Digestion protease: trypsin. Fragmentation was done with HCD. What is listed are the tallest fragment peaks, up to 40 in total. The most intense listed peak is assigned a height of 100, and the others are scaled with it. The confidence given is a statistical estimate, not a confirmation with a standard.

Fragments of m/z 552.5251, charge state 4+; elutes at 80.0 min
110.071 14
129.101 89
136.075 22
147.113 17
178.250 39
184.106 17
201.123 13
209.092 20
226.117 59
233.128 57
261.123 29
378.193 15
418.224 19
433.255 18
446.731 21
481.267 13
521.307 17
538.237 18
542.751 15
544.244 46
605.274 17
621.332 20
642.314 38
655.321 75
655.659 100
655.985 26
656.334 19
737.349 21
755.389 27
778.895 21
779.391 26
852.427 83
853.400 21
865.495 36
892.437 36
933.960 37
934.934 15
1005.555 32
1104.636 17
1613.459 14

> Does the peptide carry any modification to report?
No modifications to list.

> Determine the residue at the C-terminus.
Arginine, i.e. R.

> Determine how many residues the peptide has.
Length: 18 residues.

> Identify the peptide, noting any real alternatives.
DKPYFDAEHVIHISHGWR
Match confidence: 99%
Next best: none found

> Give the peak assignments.
y3 at 418.224 | y5 at 642.314 | y6 at 755.389 | y7 at 892.437 | y7^2+ at 446.731 | y8 at 1005.555 | y10^2+ at 621.332 | y13^2+ at 778.895 | y14^2+ at 852.427 | y15^2+ at 933.960 | y16^3+ at 655.321 | b2-H2O at 226.117 | internal-IS at 201.123 | internal-PY-CO at 233.128 | internal-PY at 261.123 | immonium H at 110.071 | immonium Y at 136.075 | y16^3+ iso1 at 655.659 | y13^2+ iso1 at 779.391

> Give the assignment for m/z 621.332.
The peak at m/z 621.332 is y10^2+: the last 10 residues (HVIHISHGWR), charge 2+.